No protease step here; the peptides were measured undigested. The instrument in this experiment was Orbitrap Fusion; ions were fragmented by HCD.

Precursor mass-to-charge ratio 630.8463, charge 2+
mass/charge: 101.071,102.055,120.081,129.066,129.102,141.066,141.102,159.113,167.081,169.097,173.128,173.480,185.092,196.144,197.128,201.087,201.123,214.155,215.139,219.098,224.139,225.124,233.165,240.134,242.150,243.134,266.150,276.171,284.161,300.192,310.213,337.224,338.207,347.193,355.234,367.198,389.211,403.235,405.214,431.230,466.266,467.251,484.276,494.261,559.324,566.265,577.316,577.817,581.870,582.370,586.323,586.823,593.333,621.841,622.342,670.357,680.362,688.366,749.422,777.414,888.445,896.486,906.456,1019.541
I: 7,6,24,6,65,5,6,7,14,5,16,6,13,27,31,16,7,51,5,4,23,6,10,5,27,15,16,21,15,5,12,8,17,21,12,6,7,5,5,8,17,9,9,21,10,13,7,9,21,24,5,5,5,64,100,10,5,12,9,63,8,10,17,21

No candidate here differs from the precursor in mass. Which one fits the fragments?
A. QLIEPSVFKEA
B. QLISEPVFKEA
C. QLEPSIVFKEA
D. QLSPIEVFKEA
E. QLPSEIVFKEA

Option A, QLIEPSVFKEA. Count of matched b and y ions: 13 for A, 9 for B, 7 for C, 7 for D and 7 for E.

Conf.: firm
Identified fragments: y2 219.10; y3 347.19; y4 494.26; y5 593.33; y6 680.36; y7 777.41; y7^2 389.21; y8 906.46; y9 1019.54; b2 242.15; b3 355.23; b4 484.28; b10^2 586.32; y2-H2O 201.09; y8-H2O 888.45; b2-H2O 224.14; b2-NH3 225.12; b3-H2O 337.22; b3-NH3 338.21; b4-H2O 466.27; b4-NH3 467.25; b7-H2O 749.42; b8-H2O 896.49; b10-H2O^2 577.32; a1 101.07; a2 214.16; parent-H2O^2 621.84; internal PS-H2O 167.08; internal PS 185.09; internal IE-CO 215.14; internal IE 243.13; internal PSV-H2O 266.15; internal FK 276.17; internal PSV 284.16; internal FKE 405.21; internal PSVF 431.23; internal PSVFK 559.32; internal PSVFKE 688.37; imm(E) 102.06; imm(F) 120.08; b10-H2O^2 13C 577.82; b10^2 13C 586.82